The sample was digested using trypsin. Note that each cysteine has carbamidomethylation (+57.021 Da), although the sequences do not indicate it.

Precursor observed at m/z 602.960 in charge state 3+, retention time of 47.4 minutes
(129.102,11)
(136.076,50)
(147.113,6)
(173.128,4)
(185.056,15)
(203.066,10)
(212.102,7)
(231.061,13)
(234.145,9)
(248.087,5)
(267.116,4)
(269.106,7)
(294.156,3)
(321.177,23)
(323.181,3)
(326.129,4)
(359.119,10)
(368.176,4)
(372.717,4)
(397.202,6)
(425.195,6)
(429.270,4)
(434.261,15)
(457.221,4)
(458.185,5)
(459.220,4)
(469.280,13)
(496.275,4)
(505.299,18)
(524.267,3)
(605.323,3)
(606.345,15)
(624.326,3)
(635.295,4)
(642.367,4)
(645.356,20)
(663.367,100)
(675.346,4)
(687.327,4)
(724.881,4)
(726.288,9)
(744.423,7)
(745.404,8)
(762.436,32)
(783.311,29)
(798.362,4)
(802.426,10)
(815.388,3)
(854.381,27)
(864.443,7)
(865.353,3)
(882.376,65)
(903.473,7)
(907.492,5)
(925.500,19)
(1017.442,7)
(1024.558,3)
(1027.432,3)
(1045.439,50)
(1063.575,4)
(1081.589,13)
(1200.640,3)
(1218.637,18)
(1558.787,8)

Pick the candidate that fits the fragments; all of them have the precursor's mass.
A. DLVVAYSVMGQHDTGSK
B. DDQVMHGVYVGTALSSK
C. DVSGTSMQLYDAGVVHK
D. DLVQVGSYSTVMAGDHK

B; DDQVMHGVYVGTALSSK. Per candidate, the matched b and y ions number 2 for A, 21 for B, 1 for C and 1 for D.

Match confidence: almost certain
Peak annotations: y1-H2O+ (129.10) | Imm-Y (136.08) | y1+ (147.11) | a2+ (203.07) | b2+ (231.06) | y2+ (234.15) | int. MH (269.11) | int. HGV (294.16) | y3+ (321.18) | y7-H2O++ (323.18) | int. MHG (326.13) | b3+ (359.12) | int. VMH (368.18) | y8-H2O++ (372.72) | int. VMHG (425.20) | y4+ (434.26) | int. HGVY (457.22) | b4+ (458.19) | y5+ (505.30) | y6+ (606.35) | y7-H2O+ (645.36) | y7+ (663.37) | y13++ (675.35) | y14++ (724.88) | b6+ (726.29) | y8-H2O+ (744.42) | y8-NH3+ (745.40) | y8+ (762.44) | b7+ (783.31) | a8+ (854.38) | b8-NH3+ (865.35) | b8+ (882.38) | y9-H2O+ (907.49) | y9+ (925.50) | a9+ (1017.44) | y10+ (1024.56) | b9-H2O+ (1027.43) | b9+ (1045.44) | y11-H2O+ (1063.58) | y11+ (1081.59) | y12-H2O+ (1200.64) | y12+ (1218.64)